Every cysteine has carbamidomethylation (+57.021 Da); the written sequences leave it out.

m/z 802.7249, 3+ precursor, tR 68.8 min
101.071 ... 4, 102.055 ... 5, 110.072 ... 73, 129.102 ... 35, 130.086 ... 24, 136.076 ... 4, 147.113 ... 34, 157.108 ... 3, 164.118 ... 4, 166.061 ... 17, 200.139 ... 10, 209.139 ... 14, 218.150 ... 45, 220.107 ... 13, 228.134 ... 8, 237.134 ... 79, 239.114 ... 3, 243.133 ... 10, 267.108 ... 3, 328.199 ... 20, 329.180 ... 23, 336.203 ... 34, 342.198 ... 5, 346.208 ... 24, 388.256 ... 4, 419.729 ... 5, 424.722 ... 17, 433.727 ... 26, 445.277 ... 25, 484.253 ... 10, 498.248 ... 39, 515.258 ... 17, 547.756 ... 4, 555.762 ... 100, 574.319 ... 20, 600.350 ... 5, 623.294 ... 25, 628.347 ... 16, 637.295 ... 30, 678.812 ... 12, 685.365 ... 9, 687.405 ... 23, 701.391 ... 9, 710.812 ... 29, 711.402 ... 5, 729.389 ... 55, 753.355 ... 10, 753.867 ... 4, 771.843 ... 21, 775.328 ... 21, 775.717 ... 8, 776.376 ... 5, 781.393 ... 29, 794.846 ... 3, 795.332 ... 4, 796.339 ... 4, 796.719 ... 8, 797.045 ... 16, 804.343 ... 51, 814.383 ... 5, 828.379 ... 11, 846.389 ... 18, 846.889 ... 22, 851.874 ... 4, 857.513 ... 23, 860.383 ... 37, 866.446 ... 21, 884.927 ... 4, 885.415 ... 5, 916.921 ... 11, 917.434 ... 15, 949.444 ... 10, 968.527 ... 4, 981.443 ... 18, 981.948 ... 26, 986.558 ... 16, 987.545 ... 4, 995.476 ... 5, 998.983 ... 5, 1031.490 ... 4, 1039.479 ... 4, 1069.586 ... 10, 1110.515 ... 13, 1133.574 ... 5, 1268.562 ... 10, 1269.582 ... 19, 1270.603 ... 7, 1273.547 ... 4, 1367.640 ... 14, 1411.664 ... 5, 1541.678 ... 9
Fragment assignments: {"y1": 147.113, "y2": 218.150, "y3": 346.208, "y4": 445.277, "y5": 574.319, "y6": 687.405, "y8": 857.513, "y9": 986.558, "y10": 1133.574, "y12": 1411.664, "b5": 515.258, "b6": 628.347, "b7": 729.389, "b8": 866.446, "b8(2+)": 433.727, "b9(2+)": 498.248, "b10": 1110.515, "b10(2+)": 555.762, "b11(2+)": 637.295, "b12(2+)": 710.812, "b13(2+)": 775.328, "b15(2+)": 860.383, "b16(2+)": 916.921, "b17(2+)": 981.443, "y1-H2O": 129.102, "y1-NH3": 130.086, "y2-H2O": 200.139, "y3-H2O": 328.199, "y3-NH3": 329.180, "y10-CH4SO": 1069.586, "b8-H2O(2+)": 424.722, "b14-H2O(2+)": 794.846, "b14-NH3(2+)": 795.332, "b15-NH3(2+)": 851.874, "a6": 600.350, "a7": 701.391, "prec-CH4SO(3+)": 781.393, "prec-H2O(3+)": 796.719, "prec-NH3(3+)": 797.045, "internal VQ": 228.134, "internal TH": 239.114, "internal EL": 243.133, "internal HE": 267.108, "Q immonium": 101.071, "E immonium": 102.055, "H immonium": 110.072, "Y immonium": 136.076, "b17(2+) 13C": 981.948}
Candidate peptides:
* RGATELTHEDYM[Oxidation]EGILEVQAK (99%)
Theoretical neutral mass: 2405.1533 Da | Precursor error: -0.2 ppm | Matched intensity: 66% | Backbone bonds with an ion: 15 of 20 | Protein: 26S proteasome regulatory subunit 6A (PSMC3, P17980) | Protein positions: 410-430 | Protein's organism: Homo sapiens | Measured neutral mass: 2405.153 Da | Stretches of unproven order: R1-E5, G14-I15

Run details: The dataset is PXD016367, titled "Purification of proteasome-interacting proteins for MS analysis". The sample analysed here came from Homo sapiens. Sample details: strain: HCT116; material: cells; genotype: PSMD6-EGFP-3xFLAG knock-in (homozygous); treatment: formaldehyde cross-linking 0.2%; extract: anti-FLAG pull-down, FLAG peptide elution. Protein cleavage by trypsin. Instrument: Q Exactive (fragmentation by HCD).